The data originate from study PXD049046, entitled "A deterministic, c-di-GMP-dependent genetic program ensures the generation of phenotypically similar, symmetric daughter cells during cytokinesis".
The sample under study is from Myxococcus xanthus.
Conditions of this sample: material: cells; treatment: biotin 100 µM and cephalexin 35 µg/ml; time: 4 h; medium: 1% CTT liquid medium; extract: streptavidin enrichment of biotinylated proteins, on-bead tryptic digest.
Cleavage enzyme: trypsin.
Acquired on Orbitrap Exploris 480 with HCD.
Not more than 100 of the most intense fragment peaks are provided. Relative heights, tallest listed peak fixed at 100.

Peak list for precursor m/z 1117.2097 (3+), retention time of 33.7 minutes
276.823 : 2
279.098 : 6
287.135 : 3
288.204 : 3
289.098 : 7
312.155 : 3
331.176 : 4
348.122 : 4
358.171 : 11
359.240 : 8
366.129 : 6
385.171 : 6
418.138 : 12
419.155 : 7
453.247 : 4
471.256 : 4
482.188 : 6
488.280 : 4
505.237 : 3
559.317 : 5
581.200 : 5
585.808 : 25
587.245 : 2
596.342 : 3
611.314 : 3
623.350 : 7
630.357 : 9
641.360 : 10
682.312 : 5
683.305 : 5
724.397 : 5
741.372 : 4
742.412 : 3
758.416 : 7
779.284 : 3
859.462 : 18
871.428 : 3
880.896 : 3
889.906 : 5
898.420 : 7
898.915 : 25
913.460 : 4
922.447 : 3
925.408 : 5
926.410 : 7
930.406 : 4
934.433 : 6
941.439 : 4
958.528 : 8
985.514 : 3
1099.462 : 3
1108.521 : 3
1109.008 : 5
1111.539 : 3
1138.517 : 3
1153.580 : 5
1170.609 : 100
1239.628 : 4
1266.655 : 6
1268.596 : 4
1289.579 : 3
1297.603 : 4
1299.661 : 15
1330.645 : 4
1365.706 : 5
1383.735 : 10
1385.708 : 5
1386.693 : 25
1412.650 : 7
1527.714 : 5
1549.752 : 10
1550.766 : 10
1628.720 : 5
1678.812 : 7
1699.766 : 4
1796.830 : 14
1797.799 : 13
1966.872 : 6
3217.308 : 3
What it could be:
1. GTQALGLTEGGWLVC[Carbamidomethyl]QEYSEPDVTQAAEAIR - 99%
Molecular formula: C144H225N39O51S
Intensity explained: 61%
Bonds covered: 20 of 30
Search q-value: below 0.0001
Protein's organism: Myxococcus xanthus
Observed mass: 3348.607 Da
Fragment matches: 287.14 -> b3, 288.20 -> y2, 289.10 -> internal C[Carbamidomethyl]Q, 312.16 -> internal PDV, 358.17 -> b4, 359.24 -> y3, 418.14 -> internal C[Carbamidomethyl]QE, 453.25 -> b5-18, 471.26 -> b5, 488.28 -> y4, 559.32 -> y5, 581.20 -> internal C[Carbamidomethyl]QEY, 585.81 -> y11^2, 623.35 -> b7-18, 630.36 -> y6, 641.36 -> b7, 724.40 -> b8-18, 742.41 -> b8, 758.42 -> y7, 859.46 -> y8, 958.53 -> y9, 985.51 -> b11, 1111.54 -> p-17^3, 1153.58 -> b12-18, 1170.61 -> y11, 1266.66 -> b13-18, 1299.66 -> y12, 1365.71 -> b14-18, 1383.74 -> b14, 1386.69 -> y13, 1549.75 -> y14, 1550.77 -> y14+i, 1678.81 -> y15, 1966.87 -> y17